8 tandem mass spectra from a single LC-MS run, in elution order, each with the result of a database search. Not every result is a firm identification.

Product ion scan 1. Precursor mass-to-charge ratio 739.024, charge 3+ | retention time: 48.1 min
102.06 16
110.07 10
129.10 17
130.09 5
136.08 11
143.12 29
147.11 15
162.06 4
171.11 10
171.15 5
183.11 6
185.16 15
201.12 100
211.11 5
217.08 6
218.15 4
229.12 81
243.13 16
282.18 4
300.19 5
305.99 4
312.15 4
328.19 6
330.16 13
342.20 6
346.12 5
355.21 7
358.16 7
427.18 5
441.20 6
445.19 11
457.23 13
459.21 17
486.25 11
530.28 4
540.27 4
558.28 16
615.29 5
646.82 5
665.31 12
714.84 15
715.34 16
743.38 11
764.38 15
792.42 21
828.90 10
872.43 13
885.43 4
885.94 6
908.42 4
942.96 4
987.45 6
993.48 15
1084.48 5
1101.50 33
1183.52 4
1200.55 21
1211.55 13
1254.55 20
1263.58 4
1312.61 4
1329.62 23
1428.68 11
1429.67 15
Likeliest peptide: VETDLEVVEVNDEKEMHAK with an M+1 precursor 0.99
Modifications: none
Formula: C93H152N24O36S
Explained intensity: 80%
Backbone bonds with an ion: 17 of 18
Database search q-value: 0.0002
Source protein: Glycine reductase complex component C subunit alpha (Protein PC alpha) (grdD, Q185M1)
Organism: Clostridioides difficile
Observed mass: 2214.050 Da (M+1 peak)
Ion assignments:
| m/z | ion |
|---|---|
| 102.06 | imm(E) |
| 110.07 | imm(H) |
| 129.10 | y1-H2O |
| 130.09 | y1-NH3 |
| 147.11 | y1 |
| 201.12 | a2 |
| 211.11 | b2-H2O |
| 217.08 | int(TD) |
| 218.15 | y2 |
| 229.12 | b2 |
| 243.13 | int(LE) |
| 312.15 | b3-H2O |
| 328.19 | int(EVV) |
| 330.16 | b3 |
| 342.20 | int(LEV) |
| 346.12 | int(ETD) |
| 355.21 | y3 |
| 358.16 | int(DLE) |
| 427.18 | b4-H2O |
| 445.19 | b4 |
| 457.23 | int(DLEV) |
| 459.21 | int(ETDL) |
| 486.25 | y4 |
| 530.28 | a5 |
| 540.27 | b5-H2O |
| 558.28 | b5 |
| 615.29 | y5 |
| 665.31 | y11++ |
| 714.84 | y12++ |
| 715.34 | y12++ isotope |
| 743.38 | y6 |
| 764.38 | y13++ |
| 828.90 | y14++ |
| 872.43 | y7 |
| 885.43 | y15++ |
| 885.94 | y15++ isotope |
| 942.96 | y16++ |
| 987.45 | y8 |
| 993.48 | y17++ |
| 1084.48 | y9-NH3 |
| 1101.50 | y9 |
| 1183.52 | y10-NH3 |
| 1200.55 | y10 |
| 1312.61 | y11-NH3 |
| 1329.62 | y11 |
| 1428.68 | y12 |
| 1429.67 | y12 isotope |

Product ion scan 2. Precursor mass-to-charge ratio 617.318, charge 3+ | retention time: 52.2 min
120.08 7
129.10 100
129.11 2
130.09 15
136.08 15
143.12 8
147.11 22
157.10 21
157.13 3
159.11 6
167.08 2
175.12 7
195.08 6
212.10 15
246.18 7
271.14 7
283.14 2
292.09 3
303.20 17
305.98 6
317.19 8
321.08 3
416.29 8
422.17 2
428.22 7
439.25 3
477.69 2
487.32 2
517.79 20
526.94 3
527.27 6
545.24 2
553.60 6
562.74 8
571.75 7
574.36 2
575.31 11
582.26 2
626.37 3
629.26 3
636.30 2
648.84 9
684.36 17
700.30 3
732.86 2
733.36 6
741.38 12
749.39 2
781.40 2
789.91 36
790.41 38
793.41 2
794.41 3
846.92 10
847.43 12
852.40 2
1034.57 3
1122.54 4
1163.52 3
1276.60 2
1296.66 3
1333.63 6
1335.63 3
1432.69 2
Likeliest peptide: GVNPNAFDGRGNYALGVK with an M+1 precursor 0.99
Modifications: none
Formula: C81H125N25O25
Explained intensity: 76%
Backbone bonds with an ion: 12 of 17
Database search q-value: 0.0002
Source protein: Large ribosomal subunit protein uL5 (rplE, Q18CH2)
Organism: Clostridioides difficile
Observed mass: 1848.932 Da (M+1 peak)
Ion assignments:
| m/z | ion |
|---|---|
| 120.08 | imm(F) |
| 129.10 | a2 |
| 130.09 | y1-NH3 |
| 136.08 | imm(Y) |
| 147.11 | y1 |
| 157.10 | b2 |
| 212.10 | int(NP) |
| 246.18 | y2 |
| 271.14 | b3 |
| 283.14 | int(PNA) |
| 303.20 | y3 |
| 416.29 | y4 |
| 487.32 | y5 |
| 517.79 | y10++ |
| 526.94 | y15+++ |
| 527.27 | y15+++ isotope |
| 545.24 | int(PNAFD) |
| 575.31 | y11++ |
| 648.84 | y12++ |
| 684.36 | y13++ |
| 732.86 | y14-NH3++ |
| 733.36 | y14-NH3++ isotope |
| 741.38 | y14++ |
| 781.40 | y15-NH3++ |
| 789.91 | y15++ |
| 790.41 | y15++ isotope |
| 846.92 | y16++ |
| 847.43 | y16++ isotope |
| 1034.57 | y10 |
| 1296.66 | y12 |

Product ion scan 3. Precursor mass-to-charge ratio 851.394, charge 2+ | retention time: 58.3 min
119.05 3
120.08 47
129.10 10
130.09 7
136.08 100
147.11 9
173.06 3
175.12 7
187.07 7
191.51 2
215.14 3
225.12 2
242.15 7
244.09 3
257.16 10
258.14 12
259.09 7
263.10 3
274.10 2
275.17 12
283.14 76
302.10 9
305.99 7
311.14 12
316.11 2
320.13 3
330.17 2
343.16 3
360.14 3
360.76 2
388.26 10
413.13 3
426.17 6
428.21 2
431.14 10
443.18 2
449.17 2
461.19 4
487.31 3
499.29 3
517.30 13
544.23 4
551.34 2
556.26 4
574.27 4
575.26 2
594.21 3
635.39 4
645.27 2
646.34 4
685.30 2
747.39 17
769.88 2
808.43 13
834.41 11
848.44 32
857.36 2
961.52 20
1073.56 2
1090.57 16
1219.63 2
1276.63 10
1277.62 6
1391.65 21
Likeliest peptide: YFN[Deamidated]GEELTTEEIQK 0.99
Modifications: deamidation on N3
Formula: C75H112N16O29
Explained intensity: 84%
Backbone bonds with an ion: 13 of 13
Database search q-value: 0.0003
Source protein: Elongation factor G (EF-G) (fusA1, Q18CA6)
Organism: Clostridioides difficile
Observed mass: 1700.773 Da
Ion assignments:
| m/z | ion |
|---|---|
| 120.08 | imm(F) |
| 129.10 | y1-H2O |
| 130.09 | y1-NH3 |
| 136.08 | imm(Y) |
| 147.11 | y1 |
| 173.06 | int(N[Deamidated]G) |
| 187.07 | int(GE) |
| 215.14 | int(LT) |
| 242.15 | int(IQ) |
| 257.16 | y2-H2O |
| 258.14 | y2-NH3 |
| 259.09 | int(EE) |
| 263.10 | int(FN[Deamidated]) |
| 275.17 | y2 |
| 283.14 | a2 |
| 302.10 | int(N[Deamidated]GE) |
| 311.14 | b2 |
| 316.11 | int(GEE) |
| 320.13 | int(FN[Deamidated]G) |
| 360.14 | int(TEE) |
| 388.26 | y3 |
| 426.17 | b3 |
| 431.14 | int(N[Deamidated]GEE) |
| 449.17 | int(FN[Deamidated]GE) |
| 461.19 | int(TTEE) |
| 499.29 | y4-H2O |
| 517.30 | y4 |
| 594.21 | b5-H2O |
| 646.34 | y5 |
| 747.39 | y6 |
| 769.88 | y13++ |
| 848.44 | y7 |
| 961.52 | y8 |
| 1090.57 | y9 |
| 1219.63 | y10 |
| 1276.63 | y11 |
| 1391.65 | y12 |

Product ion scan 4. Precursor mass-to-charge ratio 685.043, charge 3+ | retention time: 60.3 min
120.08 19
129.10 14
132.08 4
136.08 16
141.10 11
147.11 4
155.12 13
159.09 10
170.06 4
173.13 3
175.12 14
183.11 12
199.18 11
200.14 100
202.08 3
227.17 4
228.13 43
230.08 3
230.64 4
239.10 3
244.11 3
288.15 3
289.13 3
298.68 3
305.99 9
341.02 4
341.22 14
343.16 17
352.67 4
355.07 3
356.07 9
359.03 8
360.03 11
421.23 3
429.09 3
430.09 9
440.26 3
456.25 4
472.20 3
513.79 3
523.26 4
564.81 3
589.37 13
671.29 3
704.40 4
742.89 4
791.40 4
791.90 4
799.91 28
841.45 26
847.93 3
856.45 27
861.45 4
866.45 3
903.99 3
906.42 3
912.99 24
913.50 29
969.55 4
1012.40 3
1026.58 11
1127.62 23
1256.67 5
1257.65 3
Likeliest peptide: NIIINDLETGKHDSIITR with an M+1 precursor 0.99
Modifications: none
Formula: C88H150N26O30
Explained intensity: 66%
Backbone bonds with an ion: 12 of 17
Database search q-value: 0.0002
Source protein: Glutamine--tRNA ligase (glnS, Q188C8)
Organism: Clostridioides difficile
Observed mass: 2052.107 Da (M+1 peak)
Ion assignments:
| m/z | ion |
|---|---|
| 175.12 | y1 |
| 199.18 | int(II-CO) |
| 200.14 | a2 |
| 202.08 | int(ND-CO) |
| 227.17 | int(II) |
| 228.13 | b2 |
| 230.08 | int(ND) |
| 341.22 | b3 |
| 343.16 | int(IND) |
| 421.23 | y7++ |
| 456.25 | int(IIND) |
| 513.79 | y9++ |
| 589.37 | y5 |
| 704.40 | y6 |
| 742.89 | y13++ |
| 791.40 | y14-NH3++ |
| 791.90 | y14-NH3++ isotope |
| 799.91 | y14++ |
| 841.45 | y7 |
| 847.93 | y15-NH3++ |
| 856.45 | y15++ |
| 903.99 | y16-H2O++ |
| 912.99 | y16++ |
| 913.50 | y16++ isotope |
| 969.55 | y8 |
| 1026.58 | y9 |
| 1127.62 | y10 |
| 1256.67 | y11 |

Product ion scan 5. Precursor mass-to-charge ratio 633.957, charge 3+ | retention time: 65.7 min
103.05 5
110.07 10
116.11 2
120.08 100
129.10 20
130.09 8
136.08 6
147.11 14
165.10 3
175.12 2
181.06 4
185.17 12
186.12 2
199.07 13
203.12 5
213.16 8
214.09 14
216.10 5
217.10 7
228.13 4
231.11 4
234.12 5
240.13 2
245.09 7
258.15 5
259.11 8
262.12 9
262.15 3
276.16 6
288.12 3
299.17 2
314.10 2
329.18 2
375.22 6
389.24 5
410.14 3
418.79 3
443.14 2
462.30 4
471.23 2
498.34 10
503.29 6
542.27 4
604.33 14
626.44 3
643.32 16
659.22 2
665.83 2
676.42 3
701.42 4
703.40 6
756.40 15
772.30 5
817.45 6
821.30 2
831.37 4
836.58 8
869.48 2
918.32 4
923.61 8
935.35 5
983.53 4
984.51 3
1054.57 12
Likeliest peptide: FNFC[Carbamidomethyl]HN[Deamidated]NFNVTNLEK with an M+1 precursor 0.75; else FNFC[Carbamidomethyl]HNN[Deamidated]FNVTNLEK with an M+1 precursor 0.15
Source protein: Lactoylglutathione lyase (gloA, Q18AZ1)
Organism: Clostridioides difficile
Observed mass: 1898.849 Da (M+1 peak)
Ion assignments for the first candidate:
| m/z | ion |
|---|---|
| 110.07 | imm(H) |
| 120.08 | imm(F) |
| 129.10 | y1-H2O |
| 130.09 | y1-NH3 |
| 147.11 | y1 |
| 216.10 | int(TN) |
| 228.13 | int(NL) |
| 234.12 | a2 |
| 245.09 | b2-NH3 |
| 258.15 | y2-H2O |
| 262.12 | b2 |
| 276.16 | y2 |
| 329.18 | int(TNL) |
| 389.24 | y3 |
| 503.29 | y4 |
| 604.33 | y5 |
| 665.83 | y11++ |
| 703.40 | y6 |
| 817.45 | y7 |
| 821.30 | b6 |
| 918.32 | b7-NH3 |
| 935.35 | b7 |

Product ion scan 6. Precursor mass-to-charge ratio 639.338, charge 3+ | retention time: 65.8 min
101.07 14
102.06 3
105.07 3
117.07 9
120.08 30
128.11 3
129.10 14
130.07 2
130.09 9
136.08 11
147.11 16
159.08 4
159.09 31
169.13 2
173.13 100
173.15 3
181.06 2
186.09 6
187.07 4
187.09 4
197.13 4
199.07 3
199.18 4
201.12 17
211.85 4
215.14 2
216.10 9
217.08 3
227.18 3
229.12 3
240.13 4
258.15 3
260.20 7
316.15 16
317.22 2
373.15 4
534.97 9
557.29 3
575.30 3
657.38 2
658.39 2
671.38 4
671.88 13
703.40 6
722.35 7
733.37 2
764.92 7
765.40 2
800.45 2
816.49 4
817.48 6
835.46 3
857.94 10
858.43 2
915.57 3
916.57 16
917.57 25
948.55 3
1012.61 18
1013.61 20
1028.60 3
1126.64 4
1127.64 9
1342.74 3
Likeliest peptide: SIDAWSQN[Deamidated]PVLKEEGLK with an M+1 precursor 0.75; else SIDAWSQ[Deamidated]NPVLKEEGLK with an M+1 precursor 0.10
Observed mass: 1914.992 Da (M+1 peak)
Ion assignments for the first candidate:
| m/z | ion |
|---|---|
| 101.07 | imm(Q) |
| 102.06 | imm(E) |
| 129.10 | y1-H2O |
| 130.09 | y1-NH3 |
| 147.11 | y1 |
| 159.08 | int(DA-CO) |
| 159.09 | imm(W) |
| 169.13 | int(PV-CO) |
| 173.13 | a2 |
| 187.07 | int(DA) |
| 197.13 | int(PV) |
| 201.12 | b2 |
| 216.10 | int(SQ) |
| 229.12 | int(ID) |
| 240.13 | int(KE-H2O) |
| 258.15 | int(KE) |
| 260.20 | y2 |
| 316.15 | b3 |
| 317.22 | y3 |
| 373.15 | int(DAW) |
| 557.29 | y5-H2O |
| 575.30 | y5 |
| 671.88 | y12++ |
| 703.40 | y6 |
| 764.92 | y13++ |
| 816.49 | y7 |
| 857.94 | y15++ |
| 915.57 | y8 |
| 916.57 | y8 isotope |
| 1012.61 | y9 |
| 1013.61 | y9 isotope |
| 1127.64 | y10 |
| 1342.74 | y12 |

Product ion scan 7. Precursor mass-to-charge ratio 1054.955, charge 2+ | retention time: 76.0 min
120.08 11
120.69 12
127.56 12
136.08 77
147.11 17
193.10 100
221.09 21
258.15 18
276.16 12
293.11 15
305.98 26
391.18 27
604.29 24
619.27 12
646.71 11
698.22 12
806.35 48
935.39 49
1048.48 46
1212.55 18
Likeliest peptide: GYESSLEMYLESDNVDEK with an M+1 precursor 0.90
Modifications: none
Formula: C89H134N20O37S
Explained intensity: 82%
Backbone bonds with an ion: 8 of 17
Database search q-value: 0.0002
Source protein: Oligopeptidase F (CD630_34890, Q180Y9)
Organism: Clostridioides difficile
Observed mass: 2107.895 Da (M+1 peak)
Ion assignments:
| m/z | ion |
|---|---|
| 136.08 | imm(Y) |
| 147.11 | y1 |
| 193.10 | a2 |
| 221.09 | b2 |
| 258.15 | y2-H2O |
| 276.16 | y2 |
| 293.11 | int(YE) |
| 391.18 | y3 |
| 604.29 | y5 |
| 619.27 | b6-H2O |
| 806.35 | y7 |
| 935.39 | y8 |
| 1048.48 | y9 |

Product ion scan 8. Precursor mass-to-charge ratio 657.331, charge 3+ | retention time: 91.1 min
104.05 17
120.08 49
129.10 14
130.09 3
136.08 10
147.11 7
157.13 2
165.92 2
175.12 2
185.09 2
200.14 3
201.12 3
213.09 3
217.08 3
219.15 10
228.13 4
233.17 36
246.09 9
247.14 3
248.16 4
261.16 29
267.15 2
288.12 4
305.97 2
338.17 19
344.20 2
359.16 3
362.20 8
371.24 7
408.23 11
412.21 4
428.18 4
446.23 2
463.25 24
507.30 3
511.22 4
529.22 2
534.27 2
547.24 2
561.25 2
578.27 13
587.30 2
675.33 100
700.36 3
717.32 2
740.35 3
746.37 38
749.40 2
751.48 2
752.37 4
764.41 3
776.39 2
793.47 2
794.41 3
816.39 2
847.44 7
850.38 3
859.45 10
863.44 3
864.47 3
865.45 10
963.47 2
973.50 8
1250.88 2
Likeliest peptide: LFFVTDAAMNLAPDTNTK with an M+1 precursor 0.99
Modifications: none
Formula: C88H137N21O28S
Explained intensity: 86%
Backbone bonds with an ion: 14 of 17
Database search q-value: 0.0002
Source protein: Phosphate butyryltransferase (ptb, Q18CK4)
Organism: Clostridioides difficile
Observed mass: 1968.971 Da (M+1 peak)
Ion assignments:
| m/z | ion |
|---|---|
| 104.05 | imm(M) |
| 120.08 | imm(F) |
| 129.10 | y1-H2O |
| 130.09 | y1-NH3 |
| 147.11 | y1 |
| 185.09 | int(PD-CO) |
| 200.14 | int(NL-CO) |
| 201.12 | int(VT) |
| 213.09 | int(PD) |
| 217.08 | int(TD) |
| 219.15 | int(FV-CO) |
| 228.13 | int(NL) |
| 233.17 | a2 |
| 246.09 | int(MN) |
| 247.14 | int(FV) |
| 248.16 | y2 |
| 261.16 | b2 |
| 288.12 | int(TDA) |
| 338.17 | y6++ |
| 344.20 | y3-H2O |
| 359.16 | int(TDAA) |
| 362.20 | y3 |
| 408.23 | b3 |
| 428.18 | int(PDTN) |
| 446.23 | y4-NH3 |
| 463.25 | y4 |
| 507.30 | b4 |
| 529.22 | int(PDTNT) |
| 561.25 | y5-NH3 |
| 578.27 | y5 |
| 675.33 | y6 |
| 746.37 | y7 |
| 794.41 | b7 |
| 847.44 | b8-H2O |
| 859.45 | y8 |
| 865.45 | b8 |
| 973.50 | y9 |

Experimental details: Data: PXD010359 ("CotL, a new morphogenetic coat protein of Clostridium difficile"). Organism: Clostridioides difficile 630. Sample details: strain: 630; material: spores; extract: total spore proteins, urea 8 M. Proteins were proteolysed with trypsin. The spectra come from Q Exactive HF, and fragmentation was by HCD.